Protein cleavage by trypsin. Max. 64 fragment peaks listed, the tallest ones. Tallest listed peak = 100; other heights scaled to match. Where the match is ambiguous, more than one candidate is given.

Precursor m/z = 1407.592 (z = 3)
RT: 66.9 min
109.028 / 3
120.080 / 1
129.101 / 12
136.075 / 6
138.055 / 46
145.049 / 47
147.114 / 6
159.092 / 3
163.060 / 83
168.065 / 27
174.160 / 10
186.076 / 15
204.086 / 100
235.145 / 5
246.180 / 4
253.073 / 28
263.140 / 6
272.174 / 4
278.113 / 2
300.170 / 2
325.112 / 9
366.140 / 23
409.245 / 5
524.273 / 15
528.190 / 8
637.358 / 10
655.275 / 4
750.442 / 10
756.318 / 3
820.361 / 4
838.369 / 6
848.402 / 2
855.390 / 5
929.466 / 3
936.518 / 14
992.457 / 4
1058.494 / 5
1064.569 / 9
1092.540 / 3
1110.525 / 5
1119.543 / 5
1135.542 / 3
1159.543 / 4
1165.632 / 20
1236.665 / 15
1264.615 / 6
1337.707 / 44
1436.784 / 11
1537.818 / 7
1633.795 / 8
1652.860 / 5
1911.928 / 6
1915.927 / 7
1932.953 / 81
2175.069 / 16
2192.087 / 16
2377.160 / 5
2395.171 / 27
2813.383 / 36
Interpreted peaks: HexNAc (204.09), HexNAc fragment (138.06), y11+ (1337.71), HexNAc-2H2O (168.07), Y1+ (2395.17), HexHexNAc (366.14), y9+ (1165.63), Y0+ (2192.09), HexNAc-H2O (186.08), y10+ (1236.67), y4+ (524.27), y7+ (936.52), y1-H2O+ (129.10), y12+ (1436.78), y5+ (637.36), y6+ (750.44), y8+ (1064.57), Hex2HexNAc (528.19), y13+ (1537.82), y1+ (147.11), b7-NH3+ (838.37), imm Y (136.08), b2+ (263.14), b10-H2O+ (1110.53), a2+ (235.15), b7+ (855.39), y14+ (1652.86), y3+ (409.25), int(WL-CO) (272.17), y2+ (246.18), b5+ (655.28), imm W (159.09), b6+ (756.32), int(WL) (300.17), int(YN) (278.11)
Rank 1: YVYN(+2026.69)DTVTATQWLIDYVK at M+2
Reliability: strong, 90%
Not ruled out: none
PTMs: an N-glycan of composition HexNAc2Hex10 on N4
Monoisotopic mass: 4217.7707 Da
Backbone bonds with an ion: 15 of 17
Measured neutral mass: 4219.754 Da (M+2 peak)